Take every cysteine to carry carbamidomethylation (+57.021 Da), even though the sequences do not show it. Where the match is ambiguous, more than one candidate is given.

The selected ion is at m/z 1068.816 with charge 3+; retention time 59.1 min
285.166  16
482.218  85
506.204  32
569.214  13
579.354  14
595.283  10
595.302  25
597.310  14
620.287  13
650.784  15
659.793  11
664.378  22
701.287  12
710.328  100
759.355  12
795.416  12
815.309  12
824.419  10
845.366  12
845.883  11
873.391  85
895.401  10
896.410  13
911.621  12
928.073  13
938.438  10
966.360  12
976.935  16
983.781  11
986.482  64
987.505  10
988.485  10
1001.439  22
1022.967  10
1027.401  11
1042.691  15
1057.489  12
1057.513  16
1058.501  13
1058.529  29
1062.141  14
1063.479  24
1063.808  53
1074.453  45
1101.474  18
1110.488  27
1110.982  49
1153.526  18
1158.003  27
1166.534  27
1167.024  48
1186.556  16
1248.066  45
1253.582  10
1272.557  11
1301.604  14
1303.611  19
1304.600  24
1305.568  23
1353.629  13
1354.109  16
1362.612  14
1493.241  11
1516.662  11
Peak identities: 482.218: y3 | 595.302: y4 | 664.378: b6 | 710.328: y5 | 873.391: y6 | 895.401: b15^2+ | 976.935: y15^2+ | 986.482: y7 | 1057.513: y8 | 1074.453: b18^2+ | 1101.474: b19-NH3^2+ | 1158.003: b20-NH3^2+ | 1186.556: y9 | 1248.066: b21^2+ | 1305.568: b22^2+ | 1353.629: b12
First choice: SVHQLVENTDETYCIDNEALYDICFR
How sure: 0.90
Alternative assignments: none in contention
Formula: C137H206N36O49S2 | Intensity explained: 43% | Peptide ends: one end was not made by the enzyme

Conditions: In terms of species, the sample is from Homo sapiens. Sample details: strain: FreeStyle 293-F; material: cells; treatment: vehicle (DMSO); time: 10 min. Digestion of the proteins employed trypsin.